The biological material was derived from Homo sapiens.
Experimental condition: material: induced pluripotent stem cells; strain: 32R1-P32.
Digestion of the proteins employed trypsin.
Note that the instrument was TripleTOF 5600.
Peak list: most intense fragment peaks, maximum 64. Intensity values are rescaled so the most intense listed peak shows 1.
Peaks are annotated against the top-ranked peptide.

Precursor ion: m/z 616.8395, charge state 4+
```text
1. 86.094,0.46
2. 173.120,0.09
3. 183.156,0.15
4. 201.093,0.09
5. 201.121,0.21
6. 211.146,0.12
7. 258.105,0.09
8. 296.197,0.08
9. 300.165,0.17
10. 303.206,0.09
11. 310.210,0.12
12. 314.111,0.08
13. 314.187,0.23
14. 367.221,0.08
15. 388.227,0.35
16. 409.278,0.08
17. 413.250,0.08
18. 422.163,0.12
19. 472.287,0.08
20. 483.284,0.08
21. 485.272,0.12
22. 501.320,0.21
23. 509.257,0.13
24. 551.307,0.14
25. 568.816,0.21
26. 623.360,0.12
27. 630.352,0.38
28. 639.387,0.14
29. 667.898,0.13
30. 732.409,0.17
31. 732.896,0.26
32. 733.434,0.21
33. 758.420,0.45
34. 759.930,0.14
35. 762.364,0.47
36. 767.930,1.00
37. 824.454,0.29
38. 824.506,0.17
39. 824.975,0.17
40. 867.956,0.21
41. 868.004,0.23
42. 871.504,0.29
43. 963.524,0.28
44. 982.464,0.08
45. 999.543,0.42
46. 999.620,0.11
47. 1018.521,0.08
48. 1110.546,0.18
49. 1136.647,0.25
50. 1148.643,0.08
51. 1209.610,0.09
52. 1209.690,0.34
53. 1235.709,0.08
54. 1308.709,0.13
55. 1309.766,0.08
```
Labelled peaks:
  733.43 y6
  367.22 y6^2+
  963.52 y8
  1308.71 y11
  759.93 y13^2+
  762.36 b6
  86.09 imm L/I
Candidate peptides:
1. NC[+57.0215]FLNLAIPIVVFTETTEVRK | 90%
Modifications: carbamidomethylation on C2
Molecular formula: C112H182N28O32S
Theoretical neutral mass: 2463.3196 Da
Precursor mass error: +3.8 ppm
Intensity explained: 17%
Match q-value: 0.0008
Protein: Ubiquitin-like modifier-activating enzyme 6 (UBA6, A0AVT1)
Location: 923-943
Precursor neutral mass: 2463.329 Da